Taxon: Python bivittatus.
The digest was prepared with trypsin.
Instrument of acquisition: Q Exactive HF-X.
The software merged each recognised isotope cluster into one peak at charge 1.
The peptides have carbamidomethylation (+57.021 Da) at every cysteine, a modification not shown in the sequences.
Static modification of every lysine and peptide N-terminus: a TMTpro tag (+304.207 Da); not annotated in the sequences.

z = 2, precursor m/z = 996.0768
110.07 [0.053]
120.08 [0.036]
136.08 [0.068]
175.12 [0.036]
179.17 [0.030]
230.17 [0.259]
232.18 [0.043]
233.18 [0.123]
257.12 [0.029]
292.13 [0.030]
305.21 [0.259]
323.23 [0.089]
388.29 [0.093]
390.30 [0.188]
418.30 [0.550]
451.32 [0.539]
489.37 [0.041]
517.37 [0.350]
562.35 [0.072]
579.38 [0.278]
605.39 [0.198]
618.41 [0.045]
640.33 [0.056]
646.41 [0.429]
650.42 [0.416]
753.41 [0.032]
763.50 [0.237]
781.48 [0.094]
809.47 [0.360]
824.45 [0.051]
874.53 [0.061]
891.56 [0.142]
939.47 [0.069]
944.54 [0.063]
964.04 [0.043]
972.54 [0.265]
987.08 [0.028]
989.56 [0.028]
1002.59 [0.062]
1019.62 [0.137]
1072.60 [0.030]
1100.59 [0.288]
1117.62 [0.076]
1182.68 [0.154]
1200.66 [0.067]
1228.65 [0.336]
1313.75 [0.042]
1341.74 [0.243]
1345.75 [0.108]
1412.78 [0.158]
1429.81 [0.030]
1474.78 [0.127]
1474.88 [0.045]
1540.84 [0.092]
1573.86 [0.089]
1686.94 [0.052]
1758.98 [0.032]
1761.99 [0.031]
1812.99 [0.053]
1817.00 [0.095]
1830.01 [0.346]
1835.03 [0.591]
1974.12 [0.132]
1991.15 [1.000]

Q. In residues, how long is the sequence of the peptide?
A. A total of 11 residues.

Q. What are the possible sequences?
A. LVEYYQQLAQK
Probability correct: 99%
Other candidates: n/a

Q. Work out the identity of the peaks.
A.
136.08,Imm-Y
257.12,internal QQ
292.13,internal YQ
305.21,intact tag
390.30,a_1
418.30,b_1
451.32,y_1
489.37,a_2
517.37,b_2
562.35,y_2-NH3
579.38,y_2
618.41,a_3
646.41,b_3
650.42,y_3
763.50,y_4
781.48,a_4
809.47,b_4
874.53,y_5-NH3
891.56,y_5
944.54,a_5
972.54,b_5
987.08,precursor-H2O 2+
1002.59,y_6-NH3
1019.62,y_6
1072.60,a_6
1100.59,b_6
1182.68,y_7
1200.66,a_7
1228.65,b_7
1313.75,a_8
1341.74,b_8
1345.75,y_8
1412.78,b_9
1474.78,y_9
1540.84,b_10
1573.86,y_10
1991.15,precursor

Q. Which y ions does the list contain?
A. y1, y2, y3, y4, y5, y6, y7, y8, y9 and y10.

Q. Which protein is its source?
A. Dynactin subunit 4 (DCTN4, A0A9F2N717), residues 175 to 185.

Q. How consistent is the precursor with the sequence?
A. Calc. m/z 996.0765, error +0.3 ppm.